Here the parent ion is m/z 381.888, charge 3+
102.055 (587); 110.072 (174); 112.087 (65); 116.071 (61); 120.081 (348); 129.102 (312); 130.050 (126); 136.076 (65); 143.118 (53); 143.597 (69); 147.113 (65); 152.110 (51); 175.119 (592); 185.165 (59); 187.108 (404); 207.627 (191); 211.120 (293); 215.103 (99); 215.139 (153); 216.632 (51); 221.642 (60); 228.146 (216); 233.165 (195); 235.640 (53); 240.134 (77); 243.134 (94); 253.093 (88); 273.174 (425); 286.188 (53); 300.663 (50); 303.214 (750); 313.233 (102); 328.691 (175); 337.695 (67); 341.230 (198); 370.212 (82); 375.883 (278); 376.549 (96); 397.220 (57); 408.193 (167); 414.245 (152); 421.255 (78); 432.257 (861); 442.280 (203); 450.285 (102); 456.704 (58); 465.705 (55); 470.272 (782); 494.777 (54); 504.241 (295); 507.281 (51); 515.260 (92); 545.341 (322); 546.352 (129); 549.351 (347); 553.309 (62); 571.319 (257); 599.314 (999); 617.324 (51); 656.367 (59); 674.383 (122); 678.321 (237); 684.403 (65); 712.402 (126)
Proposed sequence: ARLEELEKR
Certainty: 99%
Modified residues: none | Elemental formula: C48H86N16O16 | Calculated monoisotopic mass: 1142.6408 Da | Intensity explained: 66% | Bond coverage: 7 of 8 | Source protein: Ubiquinone biosynthesis accessory factor UbiK (ubiK, A0AAW9CZP7) | Protein positions: 62-70 | Species: Burkholderia thailandensis | Order not shown by the fragments: A1-R2
Assignments:
imm E	102.06
imm R-NH3	112.09
y2-NH3++	143.60
y2++	152.11
y1	175.12
y3-H2O++	207.63
b2-NH3	211.12
internal-LE-CO	215.14
y3++	216.63
b2	228.15
b4++	235.64
internal-LE	243.13
y4++	273.17
y2-NH3	286.19
y2	303.21
a3	313.23
y5-H2O++	328.69
y5++	337.70
b3	341.23
parent-H2O+++	375.88
y3-H2O	414.25
y3	432.26
a4	442.28
b4	470.27
y4	545.34
a5	571.32
b5	599.31
y5-H2O	656.37
y5	674.38
a6	684.40
b6	712.40

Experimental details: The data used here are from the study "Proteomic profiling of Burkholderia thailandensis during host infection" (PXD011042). Species in the dataset: Homo sapiens and Burkholderia thailandensis. Recorded for this sample: extract: total lysate (input); fraction: gel band 10. Enzymatic digestion was performed using trypsin. The instrument was Q Exactive.